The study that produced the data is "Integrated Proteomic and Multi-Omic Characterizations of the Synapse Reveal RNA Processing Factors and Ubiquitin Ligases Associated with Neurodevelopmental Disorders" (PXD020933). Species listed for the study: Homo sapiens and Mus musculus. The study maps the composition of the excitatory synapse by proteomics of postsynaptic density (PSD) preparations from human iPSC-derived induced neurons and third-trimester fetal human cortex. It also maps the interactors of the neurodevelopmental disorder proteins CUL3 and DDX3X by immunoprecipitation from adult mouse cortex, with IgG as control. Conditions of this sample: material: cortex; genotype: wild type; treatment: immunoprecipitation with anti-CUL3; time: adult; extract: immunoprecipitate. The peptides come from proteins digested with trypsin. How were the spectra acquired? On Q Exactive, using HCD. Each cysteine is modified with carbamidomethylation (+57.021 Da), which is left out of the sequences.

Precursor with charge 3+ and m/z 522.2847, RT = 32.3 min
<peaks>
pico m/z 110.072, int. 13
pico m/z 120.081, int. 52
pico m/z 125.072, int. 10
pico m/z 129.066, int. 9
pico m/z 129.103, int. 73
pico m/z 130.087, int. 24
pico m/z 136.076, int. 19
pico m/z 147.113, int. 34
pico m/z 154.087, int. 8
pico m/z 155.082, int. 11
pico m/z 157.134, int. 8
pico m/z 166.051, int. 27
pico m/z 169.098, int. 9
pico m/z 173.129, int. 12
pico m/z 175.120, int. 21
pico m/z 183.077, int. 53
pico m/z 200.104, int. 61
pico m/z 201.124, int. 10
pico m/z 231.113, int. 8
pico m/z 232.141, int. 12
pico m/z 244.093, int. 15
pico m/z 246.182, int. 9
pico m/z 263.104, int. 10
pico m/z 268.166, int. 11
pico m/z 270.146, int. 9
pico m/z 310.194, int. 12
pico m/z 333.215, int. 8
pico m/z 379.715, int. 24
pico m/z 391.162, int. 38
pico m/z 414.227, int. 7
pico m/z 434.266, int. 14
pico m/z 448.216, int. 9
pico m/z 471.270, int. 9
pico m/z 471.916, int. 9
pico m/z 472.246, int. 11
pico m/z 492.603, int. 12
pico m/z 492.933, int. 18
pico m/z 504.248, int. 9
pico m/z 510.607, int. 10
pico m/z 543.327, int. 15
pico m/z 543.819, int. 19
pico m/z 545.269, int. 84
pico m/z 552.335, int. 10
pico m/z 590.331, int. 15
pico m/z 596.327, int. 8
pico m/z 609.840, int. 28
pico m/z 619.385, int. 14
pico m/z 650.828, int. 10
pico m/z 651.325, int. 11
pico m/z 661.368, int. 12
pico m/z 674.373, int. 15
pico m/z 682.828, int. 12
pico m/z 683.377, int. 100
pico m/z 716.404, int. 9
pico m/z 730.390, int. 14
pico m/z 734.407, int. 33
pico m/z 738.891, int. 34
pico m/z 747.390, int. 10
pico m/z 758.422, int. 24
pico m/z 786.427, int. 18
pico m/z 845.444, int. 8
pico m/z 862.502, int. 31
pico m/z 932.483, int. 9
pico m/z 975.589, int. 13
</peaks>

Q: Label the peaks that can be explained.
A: 147.113 [y1 +K]; 246.182 [y2 +V]; 333.215 [y3 +S]; 434.266 [y4 +T]; 619.385 [y6 +GK]; 310.194 [y6^2]; 734.407 [y7 +D]; 862.502 [y8 +K]; 975.589 [y9 +L]; 609.840 [y11^2 +DQ]; 683.377 [y12^2 +F]; 200.104 [b2 +AQ]; 129.103 [y1-18]; 130.087 [y1-17]; 543.327 [y10-18^2]; 543.819 [y10-17^2]; 674.373 [y12-18^2]; 738.891 [y13-17^2]; 183.077 [b2-17]; 651.325 [b12-18^2]; 244.093 [DQ internal]; 263.104 [FD internal]; 391.162 [QFD internal]; 504.248 [FDQL internal]; 120.081 [F immonium]

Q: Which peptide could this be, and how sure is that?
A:
1. AQFDQLKDGKTSVK - 99%

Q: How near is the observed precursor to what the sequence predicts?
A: The m/z should be 522.2825 in theory, so the error is +4.2 ppm.

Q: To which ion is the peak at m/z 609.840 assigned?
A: The ion observed at m/z 609.840 is y11^2. It represents the last 11 residues (DQLKDGKTSVK), charge 2+.

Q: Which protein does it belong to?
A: Plectin (Plec, Q9QXS1, Mus musculus), residues 3470 to 3483.

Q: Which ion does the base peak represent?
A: The annotation at m/z 683.377 is y12^2, which stands for the last 12 residues (FDQLKDGKTSVK), charge 2+.